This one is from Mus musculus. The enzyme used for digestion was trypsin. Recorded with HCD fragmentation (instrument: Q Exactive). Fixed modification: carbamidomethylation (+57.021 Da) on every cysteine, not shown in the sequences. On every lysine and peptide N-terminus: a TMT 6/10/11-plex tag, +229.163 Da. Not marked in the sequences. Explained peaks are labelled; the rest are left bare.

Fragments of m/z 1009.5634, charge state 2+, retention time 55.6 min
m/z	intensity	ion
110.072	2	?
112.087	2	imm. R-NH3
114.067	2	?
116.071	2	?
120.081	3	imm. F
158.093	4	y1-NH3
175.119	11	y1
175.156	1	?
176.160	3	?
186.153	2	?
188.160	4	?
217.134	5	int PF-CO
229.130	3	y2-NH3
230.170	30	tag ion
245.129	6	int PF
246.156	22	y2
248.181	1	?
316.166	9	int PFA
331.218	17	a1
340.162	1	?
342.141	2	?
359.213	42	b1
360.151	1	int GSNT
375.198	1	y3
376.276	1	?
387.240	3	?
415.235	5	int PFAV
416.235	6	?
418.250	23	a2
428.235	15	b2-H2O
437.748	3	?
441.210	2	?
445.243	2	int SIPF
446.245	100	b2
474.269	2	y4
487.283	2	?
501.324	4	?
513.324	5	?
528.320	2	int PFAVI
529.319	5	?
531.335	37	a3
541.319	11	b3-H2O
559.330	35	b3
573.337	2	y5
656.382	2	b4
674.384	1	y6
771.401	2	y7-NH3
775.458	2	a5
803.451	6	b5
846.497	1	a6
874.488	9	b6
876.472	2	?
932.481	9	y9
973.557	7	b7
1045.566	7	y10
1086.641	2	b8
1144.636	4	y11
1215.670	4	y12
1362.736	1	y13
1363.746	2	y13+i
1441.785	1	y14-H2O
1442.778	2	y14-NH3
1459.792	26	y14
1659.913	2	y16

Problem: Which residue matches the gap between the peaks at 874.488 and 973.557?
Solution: It works out to 99.069, which fits valine (V) (residue mass 99.068).

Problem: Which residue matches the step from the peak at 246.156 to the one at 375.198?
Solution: Between the peaks lies a gap of 129.042, matching glutamate (E), for which the residue mass is 129.043.

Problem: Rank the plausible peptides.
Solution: ESIPFAVIGSNTVVEAR
Confidence: 0.99

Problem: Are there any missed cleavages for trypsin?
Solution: There are none.